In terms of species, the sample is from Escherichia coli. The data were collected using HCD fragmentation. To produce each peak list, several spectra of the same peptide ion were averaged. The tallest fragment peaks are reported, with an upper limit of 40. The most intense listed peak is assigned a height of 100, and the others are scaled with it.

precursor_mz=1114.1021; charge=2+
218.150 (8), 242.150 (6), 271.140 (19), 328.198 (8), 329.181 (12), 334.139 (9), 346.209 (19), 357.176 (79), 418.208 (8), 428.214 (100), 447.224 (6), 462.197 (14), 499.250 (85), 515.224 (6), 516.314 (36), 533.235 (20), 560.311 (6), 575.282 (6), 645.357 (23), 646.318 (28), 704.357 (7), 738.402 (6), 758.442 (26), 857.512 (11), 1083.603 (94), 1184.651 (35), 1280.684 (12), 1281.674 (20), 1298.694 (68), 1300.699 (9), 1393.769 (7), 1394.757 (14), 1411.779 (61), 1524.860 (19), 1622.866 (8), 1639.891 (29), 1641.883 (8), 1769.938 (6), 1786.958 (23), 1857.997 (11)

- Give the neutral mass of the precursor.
  It is 2226.190 Da, since (m/z − 1.00728) × 2 gives that value.

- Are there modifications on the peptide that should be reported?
  No, there is none to report.

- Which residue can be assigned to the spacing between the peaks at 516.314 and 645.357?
  Difference 129.043, in line with glutamate (E) (residue mass 129.043).

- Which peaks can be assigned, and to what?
  218.150: y2, 346.209: y3, 516.314: y5, 645.357: y6, 758.442: y7, 857.512: y8, 1083.603: y10, 1184.651: y11, 1298.694: y12, 1411.779: y13, 1524.860: y14, 1639.891: y15, 1786.958: y16, 1857.997: y17, 242.150: b3, 328.198: y3-H2O, 329.181: y3-NH3, 1280.684: y12-H2O, 1281.674: y12-NH3, 1393.769: y13-H2O, 1394.757: y13-NH3, 1622.866: y15-NH3, 1769.938: y16-NH3, 271.140: AGAA internal, 334.139: AFD internal, 428.214: EGIQ internal, 447.224: AFDI internal

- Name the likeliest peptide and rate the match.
  AVAGAAFDIINTPEVLEGIQAK
Estimated probability: 99%

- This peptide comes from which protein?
  Acetylornithine/succinyldiaminopimelate aminotransferase (argD, P18335), residues 293 to 314.

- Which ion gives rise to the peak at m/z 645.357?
  The signal at m/z 645.357 corresponds to y6, namely the last 6 residues (EGIQAK), charge 1+.